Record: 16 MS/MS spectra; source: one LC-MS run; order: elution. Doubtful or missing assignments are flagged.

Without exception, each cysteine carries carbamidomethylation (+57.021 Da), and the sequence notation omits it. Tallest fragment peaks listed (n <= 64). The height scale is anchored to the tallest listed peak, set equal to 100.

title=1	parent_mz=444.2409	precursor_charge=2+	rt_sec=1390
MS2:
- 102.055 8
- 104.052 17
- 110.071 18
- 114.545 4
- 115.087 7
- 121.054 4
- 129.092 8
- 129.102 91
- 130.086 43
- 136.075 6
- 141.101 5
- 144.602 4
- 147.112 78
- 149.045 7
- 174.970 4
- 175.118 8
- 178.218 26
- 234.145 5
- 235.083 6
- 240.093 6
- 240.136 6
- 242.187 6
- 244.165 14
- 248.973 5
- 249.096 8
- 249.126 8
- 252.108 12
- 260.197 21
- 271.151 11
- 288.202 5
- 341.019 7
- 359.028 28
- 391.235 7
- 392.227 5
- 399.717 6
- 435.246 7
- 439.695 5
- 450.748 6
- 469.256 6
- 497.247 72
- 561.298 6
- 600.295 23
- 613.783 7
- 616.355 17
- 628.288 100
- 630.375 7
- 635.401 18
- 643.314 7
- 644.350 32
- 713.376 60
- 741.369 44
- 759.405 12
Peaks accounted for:
* 147.112 = y1+
* 260.197 = y2+
* 391.235 = y3+
* 271.151 = b2+
* 497.247 = b4+
* 249.126 = b4++
* 628.288 = b5+
* 741.369 = b6+
* 129.102 = y1-H2O+
* 130.086 = y1-NH3+
* 242.187 = y2-H2O+
* 600.295 = y5-NH3+
* 713.376 = a6+
* 102.055 = imm. E
* 104.052 = imm. M
Sequence: RNPEMLK
Conf.: 95%
Elemental formula: C37H66N12O11S
Share of listed intensity explained: 63%
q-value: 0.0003
Taxon: Homo sapiens

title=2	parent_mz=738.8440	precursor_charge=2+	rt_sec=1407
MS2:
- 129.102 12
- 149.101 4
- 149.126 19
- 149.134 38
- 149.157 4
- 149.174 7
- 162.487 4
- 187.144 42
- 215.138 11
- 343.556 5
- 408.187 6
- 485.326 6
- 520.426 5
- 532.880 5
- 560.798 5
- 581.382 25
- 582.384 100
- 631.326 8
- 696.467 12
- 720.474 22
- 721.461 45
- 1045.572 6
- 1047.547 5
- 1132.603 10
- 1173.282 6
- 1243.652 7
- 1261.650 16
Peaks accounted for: nothing assigned
Sequence: none found

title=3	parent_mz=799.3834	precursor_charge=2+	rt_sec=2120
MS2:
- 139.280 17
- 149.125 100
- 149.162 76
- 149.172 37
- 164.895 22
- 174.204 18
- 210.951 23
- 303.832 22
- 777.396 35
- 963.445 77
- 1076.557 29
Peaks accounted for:
* 777.396 = b7+
* 963.445 = b9+
* 1076.557 = b10+
Sequence: RGIEGTYADLCTNK
Conf.: 60%

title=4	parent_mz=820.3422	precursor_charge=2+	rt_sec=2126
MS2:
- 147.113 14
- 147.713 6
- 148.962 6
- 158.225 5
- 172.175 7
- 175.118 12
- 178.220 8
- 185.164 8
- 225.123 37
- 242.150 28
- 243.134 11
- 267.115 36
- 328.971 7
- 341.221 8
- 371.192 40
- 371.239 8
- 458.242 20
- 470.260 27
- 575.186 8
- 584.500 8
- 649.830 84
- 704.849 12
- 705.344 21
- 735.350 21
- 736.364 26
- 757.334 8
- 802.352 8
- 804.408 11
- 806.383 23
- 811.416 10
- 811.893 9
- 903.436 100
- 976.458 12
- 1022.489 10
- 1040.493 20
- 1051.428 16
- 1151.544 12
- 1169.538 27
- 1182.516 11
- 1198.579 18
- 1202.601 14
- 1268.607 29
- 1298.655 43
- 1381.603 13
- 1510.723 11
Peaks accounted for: nothing assigned
Sequence: no reliable match

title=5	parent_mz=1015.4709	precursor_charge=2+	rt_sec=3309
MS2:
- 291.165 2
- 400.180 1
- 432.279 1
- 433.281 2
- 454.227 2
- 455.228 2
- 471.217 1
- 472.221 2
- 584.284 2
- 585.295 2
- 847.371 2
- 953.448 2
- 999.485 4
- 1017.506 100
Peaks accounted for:
* 1017.506 = y9+
* 999.485 = y9-H2O+
Sequence: TGAHSRGSVCSVCGEPRGR
Conf.: 60%

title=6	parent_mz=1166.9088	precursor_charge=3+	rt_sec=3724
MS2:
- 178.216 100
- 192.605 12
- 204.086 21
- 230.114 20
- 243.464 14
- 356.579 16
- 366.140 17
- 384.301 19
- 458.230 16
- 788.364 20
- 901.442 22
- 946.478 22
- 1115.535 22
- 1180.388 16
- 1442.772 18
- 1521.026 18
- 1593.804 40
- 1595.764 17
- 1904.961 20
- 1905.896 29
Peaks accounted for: nothing assigned
Sequence: not identified

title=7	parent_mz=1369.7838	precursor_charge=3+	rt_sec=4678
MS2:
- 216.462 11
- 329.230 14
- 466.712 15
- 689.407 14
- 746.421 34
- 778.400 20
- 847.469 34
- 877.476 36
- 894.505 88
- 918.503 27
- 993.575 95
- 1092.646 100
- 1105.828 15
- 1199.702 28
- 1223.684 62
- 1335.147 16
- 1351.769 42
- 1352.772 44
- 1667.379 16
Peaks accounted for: nothing assigned
Sequence: unknown

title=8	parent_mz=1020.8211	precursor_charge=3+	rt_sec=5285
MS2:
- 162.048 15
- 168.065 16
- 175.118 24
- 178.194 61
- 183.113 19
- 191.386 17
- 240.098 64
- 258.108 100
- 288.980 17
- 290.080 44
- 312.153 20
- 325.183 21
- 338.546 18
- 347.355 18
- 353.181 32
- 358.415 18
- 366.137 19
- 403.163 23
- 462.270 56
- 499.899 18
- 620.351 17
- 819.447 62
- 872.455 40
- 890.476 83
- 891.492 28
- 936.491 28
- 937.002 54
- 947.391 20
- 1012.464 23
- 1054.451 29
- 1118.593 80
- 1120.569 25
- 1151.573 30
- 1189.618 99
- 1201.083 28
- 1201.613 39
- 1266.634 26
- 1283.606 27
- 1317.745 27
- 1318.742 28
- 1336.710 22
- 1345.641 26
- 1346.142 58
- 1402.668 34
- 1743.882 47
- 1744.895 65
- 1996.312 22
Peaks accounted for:
* 175.118 = y1+
* 620.351 = y5+
* 819.447 = y7+
* 890.476 = y8+
* 1118.593 = y10+
* 1189.618 = y11+
* 1317.745 = y12+
* 1743.882 = y16+
* 872.455 = y16++
* 936.491 = y17++
* 1151.573 = y21++
* 1201.083 = y22++
* 1345.641 = y24++
* 258.108 = b2+
* 240.098 = b2-H2O+
* 353.181 = b3-H2O+
* 1012.464 = b18-H2O++
* 290.080 = internal-CE
* 312.153 = internal-PDV
* 403.163 = internal-ICE
* 1318.742 = y12+ isotope
* 1346.142 = y24++ isotope
* 1744.895 = y16+ isotope
Sequence: EQICEVEEGDKPDVDKAVEAAQVAFQR
Conf.: 99%
Elemental formula: C129H206N36O48S
Share of listed intensity explained: 62%
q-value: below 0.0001
Taxon: Homo sapiens

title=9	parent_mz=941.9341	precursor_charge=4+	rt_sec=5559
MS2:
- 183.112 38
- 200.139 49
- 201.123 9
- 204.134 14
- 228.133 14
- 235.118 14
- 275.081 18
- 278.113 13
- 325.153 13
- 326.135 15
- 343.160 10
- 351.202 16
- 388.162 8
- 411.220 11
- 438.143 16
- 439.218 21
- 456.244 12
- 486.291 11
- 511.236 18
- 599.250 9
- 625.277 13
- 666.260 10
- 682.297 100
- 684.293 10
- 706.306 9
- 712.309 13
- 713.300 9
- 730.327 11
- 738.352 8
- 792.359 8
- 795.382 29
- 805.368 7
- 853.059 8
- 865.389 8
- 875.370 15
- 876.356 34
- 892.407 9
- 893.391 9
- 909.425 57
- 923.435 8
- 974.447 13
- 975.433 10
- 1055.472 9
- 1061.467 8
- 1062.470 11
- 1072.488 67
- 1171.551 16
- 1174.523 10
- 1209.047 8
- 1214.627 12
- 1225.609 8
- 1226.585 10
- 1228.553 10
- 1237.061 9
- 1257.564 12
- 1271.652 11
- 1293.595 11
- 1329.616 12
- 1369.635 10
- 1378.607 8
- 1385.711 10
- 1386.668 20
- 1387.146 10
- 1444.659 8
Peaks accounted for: nothing assigned
Sequence: unidentified
Some peaks fit a peptide that may have been co-isolated: QVDLCNYVSVNGATAHPHIENDGTVYNIGNCFGK/4 at m/z 941.68, with y2+ 204.134, b2+ 228.133, b3+ 343.160, y3+ 351.202, b4+ 456.244, y4+ 511.236, y5+ 625.277, y6+ 682.297, y7+ 795.382, y8+ 909.425, y9+ 1072.488, y10+ 1171.551, y13+ 1444.659

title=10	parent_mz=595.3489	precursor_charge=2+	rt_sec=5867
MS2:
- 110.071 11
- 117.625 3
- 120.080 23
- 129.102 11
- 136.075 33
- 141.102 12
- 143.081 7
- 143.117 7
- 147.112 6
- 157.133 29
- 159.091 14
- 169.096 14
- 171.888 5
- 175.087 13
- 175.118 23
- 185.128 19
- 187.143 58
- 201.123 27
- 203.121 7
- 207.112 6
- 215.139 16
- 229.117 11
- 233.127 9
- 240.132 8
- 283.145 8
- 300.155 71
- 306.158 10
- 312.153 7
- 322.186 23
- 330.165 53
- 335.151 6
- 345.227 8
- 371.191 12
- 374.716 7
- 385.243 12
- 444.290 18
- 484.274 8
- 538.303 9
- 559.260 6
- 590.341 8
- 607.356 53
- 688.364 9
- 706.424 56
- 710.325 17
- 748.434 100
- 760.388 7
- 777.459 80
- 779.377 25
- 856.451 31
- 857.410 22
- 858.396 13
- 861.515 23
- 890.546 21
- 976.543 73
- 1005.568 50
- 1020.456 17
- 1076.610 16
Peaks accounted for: nothing assigned
Sequence: no confident match

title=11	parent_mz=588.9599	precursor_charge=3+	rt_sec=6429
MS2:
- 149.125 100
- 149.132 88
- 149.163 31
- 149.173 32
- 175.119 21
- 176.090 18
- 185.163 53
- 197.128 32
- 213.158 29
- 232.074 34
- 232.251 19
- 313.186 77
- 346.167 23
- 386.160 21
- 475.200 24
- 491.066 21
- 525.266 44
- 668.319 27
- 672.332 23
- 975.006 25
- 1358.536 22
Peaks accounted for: nothing assigned
Sequence: none found

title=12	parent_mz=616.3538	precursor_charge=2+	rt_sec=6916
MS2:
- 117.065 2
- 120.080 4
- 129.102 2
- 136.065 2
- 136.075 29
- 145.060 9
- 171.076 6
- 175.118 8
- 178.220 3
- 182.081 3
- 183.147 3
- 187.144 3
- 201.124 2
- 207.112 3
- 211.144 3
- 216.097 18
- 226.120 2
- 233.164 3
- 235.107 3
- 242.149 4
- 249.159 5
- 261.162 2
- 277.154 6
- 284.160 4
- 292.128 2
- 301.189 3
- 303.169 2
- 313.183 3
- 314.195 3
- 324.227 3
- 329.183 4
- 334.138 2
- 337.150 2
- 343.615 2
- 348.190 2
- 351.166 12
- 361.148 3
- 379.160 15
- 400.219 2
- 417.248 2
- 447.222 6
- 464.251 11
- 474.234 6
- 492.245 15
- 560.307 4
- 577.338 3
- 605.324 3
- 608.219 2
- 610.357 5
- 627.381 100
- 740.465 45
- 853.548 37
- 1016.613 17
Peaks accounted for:
* 175.118 = y1+
* 417.248 = y3+
* 627.381 = y5+
* 314.195 = y5++
* 740.465 = y6+
* 853.548 = y7+
* 1016.613 = y8+
* 145.060 = b2+
* 216.097 = b3+
* 379.160 = b4+
* 492.245 = b5+
* 605.324 = b6+
* 400.219 = y3-NH3+
* 610.357 = y5-NH3+
* 361.148 = b4-H2O+
* 474.234 = b5-H2O+
* 117.065 = a2+
* 351.166 = a4+
* 464.251 = a5+
* 183.147 = internal-IP-CO
* 207.112 = internal-AY-CO
* 211.144 = internal-IP
* 235.107 = internal-AY
* 249.159 = internal-YL-CO
* 277.154 = internal-YL
* 292.128 = internal-GAY
* 324.227 = internal-LIP
* 348.190 = internal-AYL
* 136.075 = imm. Y
Sequence: SGAYLIPLLER
Conf.: 99%
Elemental formula: C57H94N14O16
Share of listed intensity explained: 84%
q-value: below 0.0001
Taxon: Homo sapiens

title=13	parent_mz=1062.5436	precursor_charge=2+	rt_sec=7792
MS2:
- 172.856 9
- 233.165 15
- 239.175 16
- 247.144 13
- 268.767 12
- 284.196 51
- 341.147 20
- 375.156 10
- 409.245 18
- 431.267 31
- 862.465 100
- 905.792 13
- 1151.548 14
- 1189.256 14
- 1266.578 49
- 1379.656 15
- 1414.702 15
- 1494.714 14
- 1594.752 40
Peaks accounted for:
* 409.245 = y3+
* 862.465 = y7+
* 1151.548 = y10+
* 1266.578 = y11+
* 1379.656 = y12+
* 1594.752 = y14+
* 284.196 = b3+
* 431.267 = b4+
* 247.144 = internal-FV
* 341.147 = internal-PDQ
Sequence: GLLFVTNIDSSDPDQLVYK
Conf.: 90%
Elemental formula: C96H150N22O32
Share of listed intensity explained: 75%
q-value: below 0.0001
Taxon: Homo sapiens

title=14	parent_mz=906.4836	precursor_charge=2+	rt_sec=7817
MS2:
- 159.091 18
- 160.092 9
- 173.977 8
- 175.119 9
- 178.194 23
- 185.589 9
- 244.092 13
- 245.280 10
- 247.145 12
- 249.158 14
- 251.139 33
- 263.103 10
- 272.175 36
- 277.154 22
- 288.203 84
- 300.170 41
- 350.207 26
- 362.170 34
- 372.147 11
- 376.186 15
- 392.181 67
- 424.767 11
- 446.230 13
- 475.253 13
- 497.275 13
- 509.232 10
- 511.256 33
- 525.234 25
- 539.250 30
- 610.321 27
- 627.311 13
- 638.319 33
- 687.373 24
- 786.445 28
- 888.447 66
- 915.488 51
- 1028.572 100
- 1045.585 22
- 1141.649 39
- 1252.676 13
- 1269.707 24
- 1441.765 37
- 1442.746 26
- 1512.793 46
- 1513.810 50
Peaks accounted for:
* 175.119 = y1+
* 288.203 = y2+
* 687.373 = y6+
* 786.445 = y7+
* 915.488 = y8+
* 1028.572 = y9+
* 1141.649 = y10+
* 1269.707 = y11+
* 1441.765 = y13+
* 1512.793 = y14+
* 300.170 = b2+
* 1252.676 = y11-NH3+
* 272.175 = a2+
* 244.092 = internal-DQ
* 159.091 = imm. W
Sequence: LWAGDQILEVNGIDLR
Conf.: 99%
Elemental formula: C81H130N22O25
Share of listed intensity explained: 45%
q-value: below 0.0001
Taxon: Homo sapiens

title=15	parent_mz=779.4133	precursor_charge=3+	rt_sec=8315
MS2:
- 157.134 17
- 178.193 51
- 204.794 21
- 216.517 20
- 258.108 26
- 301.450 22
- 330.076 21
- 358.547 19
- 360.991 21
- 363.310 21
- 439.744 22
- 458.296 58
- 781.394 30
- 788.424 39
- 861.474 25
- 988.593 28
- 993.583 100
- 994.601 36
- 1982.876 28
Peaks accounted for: nothing assigned
Sequence: not identified

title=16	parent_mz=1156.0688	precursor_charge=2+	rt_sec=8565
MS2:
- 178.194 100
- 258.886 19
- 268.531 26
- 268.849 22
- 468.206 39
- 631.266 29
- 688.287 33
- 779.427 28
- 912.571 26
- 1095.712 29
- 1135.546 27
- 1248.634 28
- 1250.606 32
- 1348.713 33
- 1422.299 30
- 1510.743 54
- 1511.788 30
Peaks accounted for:
* 1135.546 = y10+
* 1248.634 = y11+
* 1510.743 = y13+
* 468.206 = b4+
* 631.266 = b5+
* 688.287 = b6+
Sequence: [-17.0265]-QQLDYGIYVINQAGDTIFNR
Conf.: 90%
Elemental formula: C104H155N27O33
Share of listed intensity explained: 36%
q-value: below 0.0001
Taxon: Homo sapiens

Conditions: The sample comes from Homo sapiens. Recorded for this sample: material: retinal pigment epithelium, organelle-enriched fraction; clinical group: early AMD (Minnesota Grading System stage 2). The protease here was trypsin. The measurements were made on Orbitrap Fusion Lumos.